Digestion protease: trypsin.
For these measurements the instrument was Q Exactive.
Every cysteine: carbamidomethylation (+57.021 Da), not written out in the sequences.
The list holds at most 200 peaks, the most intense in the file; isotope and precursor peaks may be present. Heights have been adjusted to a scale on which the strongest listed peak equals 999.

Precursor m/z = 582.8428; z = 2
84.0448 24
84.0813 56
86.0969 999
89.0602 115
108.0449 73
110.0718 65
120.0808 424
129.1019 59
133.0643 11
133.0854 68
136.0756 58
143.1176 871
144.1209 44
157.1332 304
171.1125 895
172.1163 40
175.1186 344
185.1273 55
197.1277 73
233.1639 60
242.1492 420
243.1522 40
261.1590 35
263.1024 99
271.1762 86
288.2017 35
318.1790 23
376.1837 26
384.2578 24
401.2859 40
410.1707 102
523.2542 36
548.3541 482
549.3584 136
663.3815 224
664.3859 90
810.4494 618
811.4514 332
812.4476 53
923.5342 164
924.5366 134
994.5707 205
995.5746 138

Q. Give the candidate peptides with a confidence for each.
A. GLAIFDFLLR
Estimated probability: 0.99

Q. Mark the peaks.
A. immonium L/I at 86.10 | b2 at 171.11 | a2 at 143.12 | y6 at 810.45 | y4 at 548.35 | immonium F at 120.08 | b3 at 242.15 | y1 at 175.12 | y6 M+1 at 811.45 | internal-LA-28 at 157.13 | y5 at 663.38 | y8 at 994.57 | y7 at 923.53 | y8 M+1 at 995.57 | y4 M+1 at 549.36 | y7 M+1 at 924.54 | internal-FDF at 410.17 | internal-FD at 263.10 | y5 M+1 at 664.39 | y2-17 at 271.18 | internal-IF-28 at 233.16 | internal-LA at 185.13 | y6 M+2 at 812.45 | a2 M+1 at 144.12 | b2 M+1 at 172.12 | b3 M+1 at 243.15 | y3 at 401.29 | internal-IFDF at 523.25 | y2 at 288.20 | internal-IF at 261.16 | internal-IFD at 376.18 | y3-17 at 384.26

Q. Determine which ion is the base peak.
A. The annotation at m/z 86.0969 is immonium L/I, which stands for the immonium ion of leucine or isoleucine.

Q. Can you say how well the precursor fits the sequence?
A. The error is +0.7 ppm, given a calculated m/z of 582.8424.

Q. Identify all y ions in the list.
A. y1, y2, y3, y4, y5, y6, y7 and y8.

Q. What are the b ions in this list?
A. b2 and b3.